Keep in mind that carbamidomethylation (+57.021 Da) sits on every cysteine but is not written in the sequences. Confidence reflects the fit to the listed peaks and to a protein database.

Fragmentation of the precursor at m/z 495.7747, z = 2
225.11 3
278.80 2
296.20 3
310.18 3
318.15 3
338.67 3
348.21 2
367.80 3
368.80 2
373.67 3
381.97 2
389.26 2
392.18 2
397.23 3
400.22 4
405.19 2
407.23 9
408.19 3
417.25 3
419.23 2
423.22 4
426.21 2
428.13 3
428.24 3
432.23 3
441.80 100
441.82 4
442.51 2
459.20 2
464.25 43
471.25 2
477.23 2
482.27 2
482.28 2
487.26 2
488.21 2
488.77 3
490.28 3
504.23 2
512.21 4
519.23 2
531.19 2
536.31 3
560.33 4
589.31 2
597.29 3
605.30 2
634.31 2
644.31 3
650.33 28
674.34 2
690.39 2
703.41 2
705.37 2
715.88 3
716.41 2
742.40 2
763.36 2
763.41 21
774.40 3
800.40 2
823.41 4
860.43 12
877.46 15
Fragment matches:
310.18  y2 +YK
407.23  y3 +P
464.25  y4 +G
650.33  y5 +W
763.41  y6 +I
877.46  y7 +N
860.43  y7-NH3
487.26  parent-NH3++
318.15  int GPY
504.23  int WGPY
Assignment: LNIWGPYK
How sure: very high
Precursor mass error: +1.4 ppm | Backbone bonds with an ion: 6 of 7 | Precursor neutral mass: 989.535 Da | Residues whose order the peaks leave open: Y7-K8

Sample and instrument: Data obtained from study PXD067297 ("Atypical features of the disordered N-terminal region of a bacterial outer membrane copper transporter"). Species: Caulobacter vibrioides NA1000. The sample: strain: NA1000; medium: PYE. Cleavage enzyme: trypsin. Mass spectrometer used: timsTOF Pro.